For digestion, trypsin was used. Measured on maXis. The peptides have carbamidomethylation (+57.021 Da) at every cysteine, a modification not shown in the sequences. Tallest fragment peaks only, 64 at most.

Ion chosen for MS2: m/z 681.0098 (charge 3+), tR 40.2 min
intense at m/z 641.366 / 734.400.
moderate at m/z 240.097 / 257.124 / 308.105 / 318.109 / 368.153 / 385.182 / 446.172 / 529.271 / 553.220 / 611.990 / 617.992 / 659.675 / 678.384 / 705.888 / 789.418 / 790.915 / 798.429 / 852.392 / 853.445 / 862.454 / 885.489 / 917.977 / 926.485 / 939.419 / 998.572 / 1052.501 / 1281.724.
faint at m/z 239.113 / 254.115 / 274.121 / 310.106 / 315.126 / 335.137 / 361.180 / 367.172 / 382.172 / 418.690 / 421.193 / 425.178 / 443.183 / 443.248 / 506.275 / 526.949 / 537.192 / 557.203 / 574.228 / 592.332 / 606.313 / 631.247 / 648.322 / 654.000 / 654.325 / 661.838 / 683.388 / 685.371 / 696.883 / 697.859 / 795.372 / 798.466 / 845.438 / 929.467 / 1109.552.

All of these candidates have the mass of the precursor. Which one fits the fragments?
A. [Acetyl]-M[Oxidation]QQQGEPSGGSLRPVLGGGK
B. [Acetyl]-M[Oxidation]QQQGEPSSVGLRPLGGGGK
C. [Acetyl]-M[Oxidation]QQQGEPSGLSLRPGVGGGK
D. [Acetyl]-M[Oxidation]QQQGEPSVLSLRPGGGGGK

D, which is [Acetyl]-M[Oxidation]QQQGEPSVLSLRPGGGGGK. The matched b and y ions number 11 for A, 11 for B, 11 for C and 16 for D.

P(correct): 99%
Ions assigned:
- b(2)-CH4SO, 254.115
- int(QQ), 257.124
- b(2), 318.109
- b(3)-CH4SO, 382.172
- int(QQQ), 385.182
- y(10)++, 443.248
- b(3), 446.172
- y(7), 529.271
- b(4)-NH3, 557.203
- b(4), 574.228
- y(19)+++, 617.992
- b(5), 631.247
- y(14)++, 641.366
- parent-CH4SO+++, 659.675
- y(8), 685.371
- y(15)-H2O++, 696.883
- y(15)++, 705.888
- y(16)++, 734.400
- y(17)-H2O++, 789.418
- y(17)++, 798.429
- y(18)-H2O++, 853.445
- y(18)++, 862.454
- y(10), 885.489
- y(19)-NH3++, 917.977
- y(19)++, 926.485
- y(11), 998.572
- y(14), 1281.724